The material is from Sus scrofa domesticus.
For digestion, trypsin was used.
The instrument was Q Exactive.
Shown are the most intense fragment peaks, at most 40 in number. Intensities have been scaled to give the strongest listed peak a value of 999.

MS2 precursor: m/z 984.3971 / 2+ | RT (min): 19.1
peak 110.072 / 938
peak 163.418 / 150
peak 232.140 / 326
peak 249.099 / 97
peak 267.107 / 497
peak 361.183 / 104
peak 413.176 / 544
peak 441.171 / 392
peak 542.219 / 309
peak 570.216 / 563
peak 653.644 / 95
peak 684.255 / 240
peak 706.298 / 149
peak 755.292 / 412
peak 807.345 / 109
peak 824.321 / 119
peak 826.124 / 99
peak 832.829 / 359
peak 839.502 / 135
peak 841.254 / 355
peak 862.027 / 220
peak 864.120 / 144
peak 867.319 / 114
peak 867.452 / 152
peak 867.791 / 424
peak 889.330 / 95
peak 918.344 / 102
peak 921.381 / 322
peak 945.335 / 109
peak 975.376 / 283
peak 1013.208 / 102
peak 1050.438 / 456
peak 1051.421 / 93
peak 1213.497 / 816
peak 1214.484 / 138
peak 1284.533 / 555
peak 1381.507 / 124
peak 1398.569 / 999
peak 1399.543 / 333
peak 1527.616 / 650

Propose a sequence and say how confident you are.
SSEHENAYENTSEEEGR
Match confidence: very high

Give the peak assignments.
232.140 y(2) +GR
361.183 y(3) +E
706.298 y(6) +SEE
807.345 y(7) +T
921.381 y(8) +N
1050.438 y(9) +E
1213.497 y(10) +Y
1284.533 y(11) +A
1398.569 y(12) +N
1527.616 y(13) +E
832.829 y(14)^2 +H
441.171 b(4)
570.216 b(5) +E
684.255 b(6) +N
755.292 b(7) +A
918.344 b(8) +Y
824.321 y(14)-17^2
413.176 a(4)
542.219 a(5)
975.376 precursor-18^2
249.099 int EH-18
267.107 int EH
110.072 H immonium